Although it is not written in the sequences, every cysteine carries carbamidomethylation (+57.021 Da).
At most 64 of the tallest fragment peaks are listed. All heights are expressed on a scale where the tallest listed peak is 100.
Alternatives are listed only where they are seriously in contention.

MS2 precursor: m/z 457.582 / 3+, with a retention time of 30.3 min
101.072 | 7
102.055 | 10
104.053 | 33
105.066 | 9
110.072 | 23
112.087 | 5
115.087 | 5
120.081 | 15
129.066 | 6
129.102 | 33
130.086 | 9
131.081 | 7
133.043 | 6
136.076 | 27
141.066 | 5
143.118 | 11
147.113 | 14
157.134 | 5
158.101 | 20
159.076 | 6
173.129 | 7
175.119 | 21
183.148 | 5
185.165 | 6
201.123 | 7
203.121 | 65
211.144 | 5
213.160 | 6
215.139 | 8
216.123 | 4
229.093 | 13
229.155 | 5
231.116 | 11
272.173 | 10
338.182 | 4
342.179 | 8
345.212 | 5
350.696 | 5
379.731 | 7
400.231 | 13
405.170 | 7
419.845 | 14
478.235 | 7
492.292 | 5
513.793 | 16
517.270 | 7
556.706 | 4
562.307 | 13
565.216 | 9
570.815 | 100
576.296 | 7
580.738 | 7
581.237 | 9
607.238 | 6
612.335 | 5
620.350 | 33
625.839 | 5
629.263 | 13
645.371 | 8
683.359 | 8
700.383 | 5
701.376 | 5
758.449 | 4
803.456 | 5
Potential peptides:
* MVNNLVASNRPR, probability 0.99
Molecular formula: C56H99N21O17S | Calculated monoisotopic mass: 1369.7249 Da | Explained intensity: 50% | Species: Giardia intestinalis | Precursor neutral mass: 1369.724 Da | Stretches of unproven order: N4-L5, A7-R10
Peak identities: 104.05 = imm. M, 112.09 = imm. R-17, 131.08 = int AS-28, 141.07 = int AS-18, 159.08 = int AS, 175.12 = y1, 185.17 = int LV-28, 203.12 = a2, 213.16 = int LV, 229.09 = int NN, 231.12 = b2, 272.17 = y2, 342.18 = y6-17^2, 350.70 = y6^2, 400.23 = y7^2, 513.79 = y9^2, 562.31 = y10-17^2, 570.82 = y10^2, 620.35 = y11^2, 683.36 = y6-17, 700.38 = y6

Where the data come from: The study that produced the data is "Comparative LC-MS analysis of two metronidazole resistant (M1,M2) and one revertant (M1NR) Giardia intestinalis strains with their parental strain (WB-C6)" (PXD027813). Sample: Giardia lamblia ATCC 50803. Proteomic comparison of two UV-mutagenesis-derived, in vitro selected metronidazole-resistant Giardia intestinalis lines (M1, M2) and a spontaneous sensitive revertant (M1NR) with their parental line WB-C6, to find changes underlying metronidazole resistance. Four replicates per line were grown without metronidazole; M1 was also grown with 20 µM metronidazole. Sample conditions: material: trophozoite cells; medium: TYI-S-33; strain: WB-C6; genotype: parental, metronidazole sensitive. Digestion of the proteins employed trypsin. Instrument and fragmentation method: Q Exactive Plus, HCD.